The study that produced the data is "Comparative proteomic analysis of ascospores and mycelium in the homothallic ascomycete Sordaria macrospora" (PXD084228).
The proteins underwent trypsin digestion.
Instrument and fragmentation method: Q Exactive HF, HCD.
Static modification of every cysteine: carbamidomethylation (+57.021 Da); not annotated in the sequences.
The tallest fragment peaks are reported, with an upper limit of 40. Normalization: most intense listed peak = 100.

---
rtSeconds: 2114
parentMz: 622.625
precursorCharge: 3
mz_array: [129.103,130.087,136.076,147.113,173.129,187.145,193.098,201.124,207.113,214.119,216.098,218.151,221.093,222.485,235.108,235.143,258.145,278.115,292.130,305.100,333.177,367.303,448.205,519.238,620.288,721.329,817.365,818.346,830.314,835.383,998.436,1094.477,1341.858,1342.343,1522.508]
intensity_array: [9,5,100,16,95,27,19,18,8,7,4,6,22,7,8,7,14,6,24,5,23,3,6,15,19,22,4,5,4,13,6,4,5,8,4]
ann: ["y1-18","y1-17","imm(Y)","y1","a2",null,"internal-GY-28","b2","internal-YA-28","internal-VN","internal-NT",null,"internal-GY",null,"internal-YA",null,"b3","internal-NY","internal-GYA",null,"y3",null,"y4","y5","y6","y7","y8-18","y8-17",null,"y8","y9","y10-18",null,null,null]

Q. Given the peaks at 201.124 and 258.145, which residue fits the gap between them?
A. Measured gap 57.021 versus residue mass 57.021: a match to glycine (G).

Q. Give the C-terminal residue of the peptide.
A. K (lysine).

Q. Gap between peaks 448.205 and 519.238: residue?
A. The distance between the peaks is 71.033, which fits the residue mass of alanine (A), 71.037.

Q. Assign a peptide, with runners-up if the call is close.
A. SLGYAYVNYNTTADGEK
Confidence in the match: firm, 99%

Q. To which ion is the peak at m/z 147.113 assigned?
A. m/z 147.113 is due to y1, that is, the last residue (K), charge 1+.

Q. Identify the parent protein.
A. Polyadenylate-binding protein (SMACR_03445, A0A8S8ZXM2), residues 101 to 117.

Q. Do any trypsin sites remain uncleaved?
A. No site was missed.